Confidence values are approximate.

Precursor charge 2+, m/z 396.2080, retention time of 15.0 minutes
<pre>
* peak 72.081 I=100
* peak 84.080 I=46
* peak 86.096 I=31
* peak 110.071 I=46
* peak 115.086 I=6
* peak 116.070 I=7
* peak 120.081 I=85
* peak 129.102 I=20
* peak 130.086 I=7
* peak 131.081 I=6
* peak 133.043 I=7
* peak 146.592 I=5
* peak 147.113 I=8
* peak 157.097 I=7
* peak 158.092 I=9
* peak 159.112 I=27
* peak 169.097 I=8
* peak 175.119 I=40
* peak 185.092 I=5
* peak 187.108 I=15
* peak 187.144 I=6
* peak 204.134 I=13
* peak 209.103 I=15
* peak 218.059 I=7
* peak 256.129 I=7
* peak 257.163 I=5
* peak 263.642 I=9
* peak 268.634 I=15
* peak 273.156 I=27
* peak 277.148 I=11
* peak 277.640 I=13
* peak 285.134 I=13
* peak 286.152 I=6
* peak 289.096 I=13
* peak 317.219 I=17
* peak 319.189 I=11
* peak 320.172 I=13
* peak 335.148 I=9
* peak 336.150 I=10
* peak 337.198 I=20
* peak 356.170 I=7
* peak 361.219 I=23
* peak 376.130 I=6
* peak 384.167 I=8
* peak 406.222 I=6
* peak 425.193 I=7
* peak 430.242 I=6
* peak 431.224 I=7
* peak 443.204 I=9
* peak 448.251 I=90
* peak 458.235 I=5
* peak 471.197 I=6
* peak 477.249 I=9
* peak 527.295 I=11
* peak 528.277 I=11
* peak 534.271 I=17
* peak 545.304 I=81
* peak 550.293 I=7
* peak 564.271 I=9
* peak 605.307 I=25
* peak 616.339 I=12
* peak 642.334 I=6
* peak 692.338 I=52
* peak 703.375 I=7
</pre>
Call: VSAGC[+57.0215]LGK (prob. 99%)
PTMs: carbamidomethylation on C5; Molecular formula: C32H58N10O11S; Calculated monoisotopic mass: 790.4007 Da; Bonds covered: 7 of 7; Source protein: Phospholipase/carboxylesterase (TGME49_228290, S8EYA4); Location: 363-370; Protein's organism: Toxoplasma gondii; Observed mass: 790.401 Da
Fragment annotation:
<pre>
* peak 72.081 I=100 V immonium
* peak 84.080 I=46 K-NH3 immonium
* peak 86.096 I=31 L/I immonium
* peak 110.071 I=46 n/a
* peak 115.086 I=6 n/a
* peak 116.070 I=7 n/a
* peak 120.081 I=85 n/a
* peak 129.102 I=20 y1-H2O
* peak 130.086 I=7 y1-NH3
* peak 131.081 I=6 n/a
* peak 133.043 I=7 C(cam) immonium
* peak 146.592 I=5 n/a
* peak 147.113 I=8 y1
* peak 157.097 I=7 n/a
* peak 158.092 I=9 n/a
* peak 159.112 I=27 a2
* peak 169.097 I=8 b2-H2O
* peak 175.119 I=40 n/a
* peak 185.092 I=5 n/a
* peak 187.108 I=15 b2
* peak 187.144 I=6 n/a
* peak 204.134 I=13 y2
* peak 209.103 I=15 n/a
* peak 218.059 I=7 n/a
* peak 256.129 I=7 n/a
* peak 257.163 I=5 n/a
* peak 263.642 I=9 n/a
* peak 268.634 I=15 n/a
* peak 273.156 I=27 n/a
* peak 277.148 I=11 n/a
* peak 277.640 I=13 n/a
* peak 285.134 I=13 n/a
* peak 286.152 I=6 n/a
* peak 289.096 I=13 int AGC[+57.0215]
* peak 317.219 I=17 y3
* peak 319.189 I=11 n/a
* peak 320.172 I=13 n/a
* peak 335.148 I=9 n/a
* peak 336.150 I=10 n/a
* peak 337.198 I=20 n/a
* peak 356.170 I=7 n/a
* peak 361.219 I=23 n/a
* peak 376.130 I=6 int SAGC[+57.0215]
* peak 384.167 I=8 n/a
* peak 406.222 I=6 n/a
* peak 425.193 I=7 n/a
* peak 430.242 I=6 n/a
* peak 431.224 I=7 n/a
* peak 443.204 I=9 n/a
* peak 448.251 I=90 n/a
* peak 458.235 I=5 n/a
* peak 471.197 I=6 n/a
* peak 477.249 I=9 y4
* peak 527.295 I=11 n/a
* peak 528.277 I=11 n/a
* peak 534.271 I=17 y5
* peak 545.304 I=81 n/a
* peak 550.293 I=7 n/a
* peak 564.271 I=9 n/a
* peak 605.307 I=25 y6
* peak 616.339 I=12 n/a
* peak 642.334 I=6 n/a
* peak 692.338 I=52 y7
* peak 703.375 I=7 n/a
</pre>
Probably mixed in: KAHFSAPSSVR/3 at m/z 396.22, with y1 at 175.12, b3 at 337.20, y3 at 361.22, y4 at 448.25, y5 at 545.30, y6 at 616.34, b6 at 642.33, y7 at 703.38

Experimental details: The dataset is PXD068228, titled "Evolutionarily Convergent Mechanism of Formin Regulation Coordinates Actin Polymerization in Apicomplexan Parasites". The sample is from Toxoplasma gondii ME49. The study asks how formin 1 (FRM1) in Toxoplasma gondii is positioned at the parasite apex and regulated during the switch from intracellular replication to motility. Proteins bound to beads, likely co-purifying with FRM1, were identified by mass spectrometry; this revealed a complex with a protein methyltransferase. Enzyme: trypsin. Measured on Orbitrap Eclipse.